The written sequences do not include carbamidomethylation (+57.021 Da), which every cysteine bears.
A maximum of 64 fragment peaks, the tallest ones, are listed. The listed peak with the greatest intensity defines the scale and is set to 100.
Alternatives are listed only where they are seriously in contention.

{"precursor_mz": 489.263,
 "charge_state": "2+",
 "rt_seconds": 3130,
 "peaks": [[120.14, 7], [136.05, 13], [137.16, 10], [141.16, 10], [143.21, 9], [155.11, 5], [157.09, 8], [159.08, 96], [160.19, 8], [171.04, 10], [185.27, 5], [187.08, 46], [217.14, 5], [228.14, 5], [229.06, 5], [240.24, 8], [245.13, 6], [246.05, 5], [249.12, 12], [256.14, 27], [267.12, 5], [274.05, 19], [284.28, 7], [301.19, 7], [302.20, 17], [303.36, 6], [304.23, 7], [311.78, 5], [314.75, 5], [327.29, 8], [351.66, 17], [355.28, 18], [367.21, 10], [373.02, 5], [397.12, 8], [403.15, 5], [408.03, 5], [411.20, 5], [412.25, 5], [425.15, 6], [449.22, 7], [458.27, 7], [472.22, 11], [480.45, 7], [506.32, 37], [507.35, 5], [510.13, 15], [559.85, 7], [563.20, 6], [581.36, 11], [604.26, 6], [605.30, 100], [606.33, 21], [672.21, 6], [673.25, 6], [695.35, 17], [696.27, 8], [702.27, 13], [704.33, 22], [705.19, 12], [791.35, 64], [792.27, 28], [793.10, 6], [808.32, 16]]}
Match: DASVVGFFK(+8)
Probability correct: 99%
Runners-up: none close
Mods: a heavy SILAC label on K9 | Molecular formula: C40[13C]6H68N8[15N]2O13 | Monoisotopic mass: 976.5109 Da | Cleavages seen: 7 of 8 | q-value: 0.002
Fragment annotation:
120.14  imm(F)
155.11  y1
159.08  a2
187.08  b2
256.14  b3-H2O
274.05  b3
302.20  y2
449.22  y3
472.22  b5
506.32  y4
507.35  y4 isotope
605.30  y5
606.33  y5 isotope
704.33  y6
705.19  y6 isotope
791.35  y7
792.27  y7 isotope

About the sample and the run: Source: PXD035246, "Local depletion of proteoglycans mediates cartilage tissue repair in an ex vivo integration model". The sample was prepared from Sus scrofa domesticus. Sample conditions: material: articular cartilage explant; medium: SILAC DMEM with 10% dialyzed FBS, heavy arginine and lysine. Digest: trypsin. Run on Orbitrap Fusion Lumos, fragmented with HCD. Fragments were measured at unit resolution, so match them within 0.5 m/z.